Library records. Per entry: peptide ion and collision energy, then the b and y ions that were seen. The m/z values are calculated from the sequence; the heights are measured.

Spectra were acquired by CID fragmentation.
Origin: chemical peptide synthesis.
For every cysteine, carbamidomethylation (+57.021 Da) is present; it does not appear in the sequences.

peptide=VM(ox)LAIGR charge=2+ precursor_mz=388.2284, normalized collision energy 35
175.119		20 [y1]
232.140		80 [y2]
247.111		260 [b2]
338.694		150 [y6^2]
345.224		120 [y3]
360.195		190 [b3]
416.262		310 [y4]
431.232		60 [b4]
529.346		999 [y5]
544.316		30 [b5]
676.381		50 [y6]

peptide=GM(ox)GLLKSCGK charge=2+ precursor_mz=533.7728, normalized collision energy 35
205.064		111 [b2]
262.086		222 [b3]
346.692		333 [y6^2]
364.165		111 [y3]
375.170		222 [b4]
432.209		888 [b8^2]
451.197		777 [y4]
460.720		222 [b9^2]
488.254		555 [b5]
505.262		444 [y9^2]
579.292		666 [y5]
692.376		999 [y6]
805.460		111 [y7]
862.482		777 [y8]
863.411		333 [b8]
920.433		111 [b9]

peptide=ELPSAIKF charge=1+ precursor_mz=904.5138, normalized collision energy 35
294.181		110 [y2]
340.187		10 [b3]
407.265		110 [y3]
427.219		20 [b4]
478.302		50 [y4]
498.256		400 [b5]
565.334		110 [y5]
611.340		839 [b6]
662.387		999 [y6]
739.435		230 [b7]
775.471		280 [y7]

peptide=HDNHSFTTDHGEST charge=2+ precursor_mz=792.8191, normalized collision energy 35
253.093		100 [b2]
367.136		40 [b3]
393.162		30 [y4]
504.195		90 [b4]
528.213		30 [b9^2]
530.221		310 [y5]
591.227		60 [b5]
596.742		200 [b10^2]
609.755		10 [y11^2]
625.253		190 [b11^2]
645.247		80 [y6]
666.776		80 [y12^2]
689.774		999 [b12^2]
724.290		679 [y13^2]
733.290		440 [b13^2]
738.295		130 [b6]
746.295		110 [y7]
839.343		60 [b7]
847.343		150 [y8]
940.391		70 [b8]
994.411		130 [y9]
1055.418		500 [b9]
1081.443		210 [y10]
1192.477		90 [b10]
1218.502		110 [y11]
1332.545		210 [y12]
1447.572		30 [y13]

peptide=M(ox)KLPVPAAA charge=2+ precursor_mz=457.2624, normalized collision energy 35
161.092		30 [y2]
276.138		20 [b2]
329.182		400 [y4]
341.701		20 [b6^2]
377.220		90 [b7^2]
389.222		40 [b3]
412.739		999 [b8^2]
525.303		30 [y6]
585.343		430 [b5]
638.387		20 [y7]
682.396		10 [b6]
753.433		110 [b7]

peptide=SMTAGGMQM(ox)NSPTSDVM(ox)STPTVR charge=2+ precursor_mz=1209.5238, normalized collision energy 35
472.288		789 [y4]
573.336		160 [y5]
636.248		20 [b7]
660.367		260 [y6]
764.307		30 [b8]
807.403		330 [y7]
891.904		30 [y16^2]
906.471		220 [y8]
911.342		90 [b9]
957.424		60 [y17^2]
985.934		100 [y18^2]
1014.445		300 [y19^2]
1021.498		180 [y9]
1025.385		170 [b10]
1049.964		290 [y20^2]
1100.488		360 [y21^2]
1108.530		220 [y10]
1112.417		320 [b11]
1166.008		30 [y22^2]
1306.631		999 [y12]
1310.517		80 [b13]
1393.663		440 [y13]
1397.549		30 [b14]
1507.706		310 [y14]
1512.576		140 [b15]
1611.645		110 [b16]
1654.741		80 [y15]
1758.680		90 [b17]
1782.800		60 [y16]
1845.712		50 [b18]
1913.840		20 [y17]
1946.760		240 [b19]